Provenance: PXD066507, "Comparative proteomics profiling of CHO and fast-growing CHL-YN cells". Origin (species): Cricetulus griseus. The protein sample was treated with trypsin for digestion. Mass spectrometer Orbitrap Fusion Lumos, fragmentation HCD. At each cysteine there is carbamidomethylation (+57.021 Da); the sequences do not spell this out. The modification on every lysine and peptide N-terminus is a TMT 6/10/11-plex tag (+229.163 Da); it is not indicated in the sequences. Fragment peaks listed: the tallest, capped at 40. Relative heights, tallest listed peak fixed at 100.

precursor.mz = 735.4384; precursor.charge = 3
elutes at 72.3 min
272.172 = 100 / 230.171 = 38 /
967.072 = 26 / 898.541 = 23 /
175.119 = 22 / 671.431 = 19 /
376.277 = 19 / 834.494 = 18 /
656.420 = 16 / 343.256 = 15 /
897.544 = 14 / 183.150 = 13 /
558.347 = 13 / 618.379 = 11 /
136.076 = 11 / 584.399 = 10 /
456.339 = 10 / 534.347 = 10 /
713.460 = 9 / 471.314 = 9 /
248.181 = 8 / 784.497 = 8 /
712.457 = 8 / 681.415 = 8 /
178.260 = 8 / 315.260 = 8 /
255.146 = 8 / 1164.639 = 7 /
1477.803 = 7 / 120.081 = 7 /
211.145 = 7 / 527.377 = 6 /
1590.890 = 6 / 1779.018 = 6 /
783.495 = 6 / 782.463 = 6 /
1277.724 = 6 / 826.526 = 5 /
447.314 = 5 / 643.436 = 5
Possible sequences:
- LLAEIGAVTLVSAPRPDPR [fairly confident]
Error: +1.9 ppm
Explained intensity: 47%
Bonds covered: 7 of 18
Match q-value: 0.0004
Measured neutral mass: 2203.293 Da
Annotation:
175.12,y1
272.17,y2
343.26,b1
456.34,b2
527.38,b3
656.42,b4
826.53,b6
967.07,b17(2+)
255.15,y2-17
315.26,a1
230.17,tag ion
Probably mixed in: QLLQANPILESFGNAK (3+, m/z 734.43): y1 376.28, y2 447.31, b2 471.31, b3 584.40, y4 618.38, b4 712.46, b5 783.50, b6 897.54